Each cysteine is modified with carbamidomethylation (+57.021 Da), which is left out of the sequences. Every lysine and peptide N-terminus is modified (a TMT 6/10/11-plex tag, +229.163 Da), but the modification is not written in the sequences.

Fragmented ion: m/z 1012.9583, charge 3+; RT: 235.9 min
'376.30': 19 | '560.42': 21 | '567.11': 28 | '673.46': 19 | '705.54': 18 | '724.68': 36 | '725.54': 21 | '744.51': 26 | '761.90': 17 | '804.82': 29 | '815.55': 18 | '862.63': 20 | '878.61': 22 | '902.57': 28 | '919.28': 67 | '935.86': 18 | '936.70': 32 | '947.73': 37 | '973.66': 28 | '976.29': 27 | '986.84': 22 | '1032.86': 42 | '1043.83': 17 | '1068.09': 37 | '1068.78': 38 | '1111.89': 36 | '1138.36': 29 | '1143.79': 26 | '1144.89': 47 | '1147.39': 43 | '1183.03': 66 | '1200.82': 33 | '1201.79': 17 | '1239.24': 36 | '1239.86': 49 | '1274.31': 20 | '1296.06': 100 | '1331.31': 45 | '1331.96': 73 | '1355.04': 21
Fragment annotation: 376.30 y(1), 560.42 y(3), 673.46 y(4), 705.54 b(9) 2+, 744.51 y(5), 761.90 b(10) 2+, 815.55 y(6), 862.63 b(13) 2+, 902.57 y(7), 919.28 b(14) 2+, 947.73 b(15) 2+, 973.66 y(8), 976.29 b(16) 2+, 1032.86 b(17) 2+, 1068.09 b(18) 2+, 1111.89 b(19) 2+, 1138.36 b(20)-H2O 2+, 1143.79 y(10), 1147.39 b(20) 2+, 1183.03 b(21) 2+, 1200.82 y(11), 1201.79 y(11) M+1, 1239.24 b(22) 2+, 1296.06 b(23) 2+, 1331.31 b(24) 2+, 1355.04 y(24) 2+
Possible sequences:
* VPEKLDAVVIGSGIGGLASAAILAK, probability 99%
Modifications: only the fixed ones | Formula: C130[13C]12H245N30[15N]3O38 | Calculated mass: 3035.8567 Da | Precursor error: -1.2 ppm | Bonds covered: 15 of 24 | Source protein: All-trans-retinol 13,14-reductase (Retsat, A0ABK0LTG2) | Residues: 63-87 | Protein's organism: Rattus norvegicus | Stretches of unproven order: P2-V9, G11-G13

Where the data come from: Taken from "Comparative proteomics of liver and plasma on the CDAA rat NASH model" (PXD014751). Sample source (organism): Rattus norvegicus. Recorded for this sample: strain: Han Wistar (RjHan:WI); time: 12 weeks on diet; diet: CDAA and CSAA animals mixed in one TMT plex. Proteolytic enzyme: trypsin. Fragmentation by CID; spectra measured on Orbitrap Fusion Lumos. Expect fragment mass errors of up to 0.5 m/z.